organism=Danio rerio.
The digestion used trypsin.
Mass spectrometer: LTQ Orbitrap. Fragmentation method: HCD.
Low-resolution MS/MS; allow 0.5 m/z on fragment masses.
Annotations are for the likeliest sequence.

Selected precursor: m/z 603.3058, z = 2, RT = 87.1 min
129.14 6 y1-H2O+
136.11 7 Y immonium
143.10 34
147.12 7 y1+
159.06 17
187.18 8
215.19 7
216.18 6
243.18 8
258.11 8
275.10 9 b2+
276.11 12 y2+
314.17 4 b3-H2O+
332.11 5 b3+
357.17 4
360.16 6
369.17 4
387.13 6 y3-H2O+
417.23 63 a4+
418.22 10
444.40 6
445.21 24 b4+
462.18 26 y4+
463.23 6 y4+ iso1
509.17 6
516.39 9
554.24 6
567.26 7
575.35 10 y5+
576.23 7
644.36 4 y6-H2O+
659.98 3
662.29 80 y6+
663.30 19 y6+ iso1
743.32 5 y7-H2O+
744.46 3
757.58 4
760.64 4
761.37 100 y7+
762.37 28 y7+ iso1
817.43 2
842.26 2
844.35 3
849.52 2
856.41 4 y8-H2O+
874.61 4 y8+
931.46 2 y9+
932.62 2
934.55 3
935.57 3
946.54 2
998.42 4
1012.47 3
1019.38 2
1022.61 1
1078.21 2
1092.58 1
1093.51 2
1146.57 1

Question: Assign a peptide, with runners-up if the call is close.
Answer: [Gln->pyro-Glu]-QYGIVSIGEEK
Estimated confidence: 0.99
Could also be: n/a

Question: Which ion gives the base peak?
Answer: mz=761.37; ion=y7+; description=the last 7 residues (VSIGEEK), charge 1+

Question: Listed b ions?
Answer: b2, b3 and b4.

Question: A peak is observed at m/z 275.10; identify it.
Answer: m/z 275.10 is identified as b2+, representing the first 2 residues (QY), charge 1+.

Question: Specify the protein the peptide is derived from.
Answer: Neuronal membrane glycoprotein M6-a (gpm6ab, Q6DI17), residues 186 to 196.